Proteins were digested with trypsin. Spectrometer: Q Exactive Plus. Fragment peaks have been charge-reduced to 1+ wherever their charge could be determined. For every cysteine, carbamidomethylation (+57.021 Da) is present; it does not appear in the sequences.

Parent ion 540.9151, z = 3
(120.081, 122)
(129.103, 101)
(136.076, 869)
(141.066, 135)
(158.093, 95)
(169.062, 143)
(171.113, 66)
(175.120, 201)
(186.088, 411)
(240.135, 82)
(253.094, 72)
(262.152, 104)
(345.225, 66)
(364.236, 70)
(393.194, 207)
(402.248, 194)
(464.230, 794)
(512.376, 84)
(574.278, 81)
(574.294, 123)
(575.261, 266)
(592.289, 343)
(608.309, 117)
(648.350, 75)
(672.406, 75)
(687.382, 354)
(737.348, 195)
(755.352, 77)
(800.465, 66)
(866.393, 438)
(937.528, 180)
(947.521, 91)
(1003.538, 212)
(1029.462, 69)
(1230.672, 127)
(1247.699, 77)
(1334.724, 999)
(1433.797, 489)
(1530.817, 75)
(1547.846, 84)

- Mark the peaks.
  [(175.120, "y1+ +R"), (262.152, "y2+ +S"), (393.194, "y3+ +M"), (464.230, "y4+ +A"), (592.289, "y5+ +Q"), (755.352, "y6+ +Y"), (364.236, "b3+ +LLH"), (240.135, "b4++ +D"), (608.309, "b5+ +E"), (737.348, "b6+ +E"), (866.393, "b7+ +E"), (1029.462, "b8+ +Y"), (158.093, "y1-NH3+"), (574.278, "y5-H2O+"), (575.261, "y5-NH3+"), (253.094, "internal HD"), (136.076, "immonium Y")]

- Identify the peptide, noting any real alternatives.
  1) LLHDEEEYQAMSR (confidence 0.99)

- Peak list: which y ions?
  y1, y2, y3, y4, y5 and y6.